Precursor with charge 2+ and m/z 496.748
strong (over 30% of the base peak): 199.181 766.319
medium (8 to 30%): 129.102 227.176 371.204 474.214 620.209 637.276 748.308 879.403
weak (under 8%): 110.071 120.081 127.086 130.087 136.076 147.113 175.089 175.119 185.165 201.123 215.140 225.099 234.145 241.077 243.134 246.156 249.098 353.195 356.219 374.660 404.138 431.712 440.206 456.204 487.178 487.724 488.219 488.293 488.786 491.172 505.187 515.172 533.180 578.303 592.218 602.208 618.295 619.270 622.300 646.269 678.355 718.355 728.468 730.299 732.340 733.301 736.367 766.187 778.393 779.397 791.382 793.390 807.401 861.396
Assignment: LIEYCHSK [0.99]
Modifications: none; Chemical formula: C44H69N11O13S; Calculated monoisotopic mass: 991.4797 Da; Backbone bonds with an ion: 7 of 7; Protein's organism: Mus musculus; Stretches of unproven order: none
Peak identities: 766.319 is y6, 199.181 is a2, 748.308 is y6-H2O, 637.276 is y5, 879.403 is y7, 227.176 is b2, 474.214 is y4, 129.102 is y1-H2O, 371.204 is y3, 110.071 is H immonium, 533.180 is int. EYCH, 147.113 is y1, 440.206 is y7++, 374.660 is y6-H2O++, 234.145 is y2, 619.270 is y5-H2O, 243.134 is int. IE, 215.140 is int. IE-CO, 225.099 is int. HS, 130.087 is y1-NH3, 353.195 is y3-H2O, 404.138 is int. YCH, 861.396 is y7-H2O, 456.204 is y4-H2O, 356.219 is b3, 241.077 is int. CH, 491.172 is int. YCHS, 136.076 is Y immonium

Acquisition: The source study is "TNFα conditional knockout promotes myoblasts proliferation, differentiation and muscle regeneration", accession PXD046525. Sample species: Mus musculus. Experimental condition: material: primary myoblasts; genotype: floxed control (Tnf flox); time: 2 days differentiation; extract: cytoplasmic protein fraction. Proteolysis: trypsin. The spectra come from Orbitrap Exploris 480, and fragmentation was by HCD.